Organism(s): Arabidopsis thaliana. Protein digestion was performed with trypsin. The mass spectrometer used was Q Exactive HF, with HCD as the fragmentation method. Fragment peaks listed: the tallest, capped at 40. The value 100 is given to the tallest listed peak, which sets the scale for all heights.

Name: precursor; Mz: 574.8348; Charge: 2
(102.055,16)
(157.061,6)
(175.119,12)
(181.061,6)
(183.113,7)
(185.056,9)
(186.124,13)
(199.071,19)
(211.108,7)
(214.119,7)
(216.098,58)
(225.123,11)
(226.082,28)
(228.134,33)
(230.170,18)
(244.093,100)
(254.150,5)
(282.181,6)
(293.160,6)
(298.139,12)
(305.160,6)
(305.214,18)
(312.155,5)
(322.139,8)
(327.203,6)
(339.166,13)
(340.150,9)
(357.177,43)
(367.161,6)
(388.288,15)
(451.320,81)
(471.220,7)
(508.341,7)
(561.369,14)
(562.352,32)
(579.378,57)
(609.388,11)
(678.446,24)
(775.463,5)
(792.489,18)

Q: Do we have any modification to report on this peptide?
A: Yes, list a TMTpro tag on K7.

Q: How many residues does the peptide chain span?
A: Residues: 7.

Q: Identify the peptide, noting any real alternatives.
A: NELNVQK(tmtpro)
Assignment confidence: secure

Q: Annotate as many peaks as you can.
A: immonium E at 102.055, int NV-CO at 186.124, int NV at 214.119, a(2) at 216.098, b(2)-H2O at 226.082, int LN at 228.134, b(2) at 244.093, tag ion at 305.214, int LNV at 327.203, b(3)-H2O at 339.166, b(3)-NH3 at 340.150, b(3) at 357.177, y(1) at 451.320, b(4) at 471.220, y(2)-H2O at 561.369, y(2)-NH3 at 562.352, y(2) at 579.378, y(3) at 678.446, y(4)-NH3 at 775.463, y(4) at 792.489

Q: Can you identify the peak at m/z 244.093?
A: For m/z 244.093, the assignment is b(2): the first 2 residues (NE), charge 1+.

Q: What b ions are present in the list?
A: b2, b3 and b4.